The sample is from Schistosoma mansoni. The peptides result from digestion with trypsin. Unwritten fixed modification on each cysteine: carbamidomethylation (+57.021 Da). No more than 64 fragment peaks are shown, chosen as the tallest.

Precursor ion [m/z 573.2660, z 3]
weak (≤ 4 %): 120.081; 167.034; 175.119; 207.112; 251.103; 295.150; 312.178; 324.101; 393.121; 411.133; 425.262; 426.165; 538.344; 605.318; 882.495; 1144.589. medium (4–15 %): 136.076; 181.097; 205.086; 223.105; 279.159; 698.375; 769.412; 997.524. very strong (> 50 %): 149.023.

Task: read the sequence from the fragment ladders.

A precursor at m/z 573.2660 with charge 3+ means a neutral mass of 1716.776 Da.

The y ions, taken from the C-terminus, build up from water plus a proton (19.018):
y1 175.119: +156.101 = R
y2 312.178: +137.059 = H
y3 425.262: +113.084 = L/I
y4 538.344: +113.082 = L/I
y5 698.375: +160.031 = C(+57.02)
y6 769.412: +71.037 = A
y7 882.495: +113.083 = L/I
y8 997.524: +115.029 = D
y9 1144.589: +147.065 = F
Gap from the last y ion to MH+: 573.19 = a stretch of undetermined residues

b-ion series, N-terminus onward, starting at 1.007 (a proton):
b2 324.101: +323.094 = a gap, perhaps C(+57.02) + Y
b3 411.133: +87.032 = S

Given the precursor mass, the b ion at 411.133 and the y ion at 1144.589 break bonds that are 163.07 apart: Y

Reading, N- to C-terminus: (323.094 Da)SYFDLACLLHR (unresolved stretches are given as masses). L stands for leucine or isoleucine, which have the same mass.

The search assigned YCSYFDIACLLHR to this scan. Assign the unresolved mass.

YC(cam) accounts for the 323.094 gap (calc. 323.094).
Total: 1716.775 Da calculated, 1716.776 Da from the precursor.

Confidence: 99%
Labelled peaks:
120.081 imm F
136.076 imm Y
175.119 y1
295.150 y2-NH3
312.178 y2
324.101 b2
393.121 b3-H2O
411.133 b3
425.262 y3
426.165 YFD internal
538.344 y4
698.375 y5
769.412 y6
882.495 y7
997.524 y8
1144.589 y9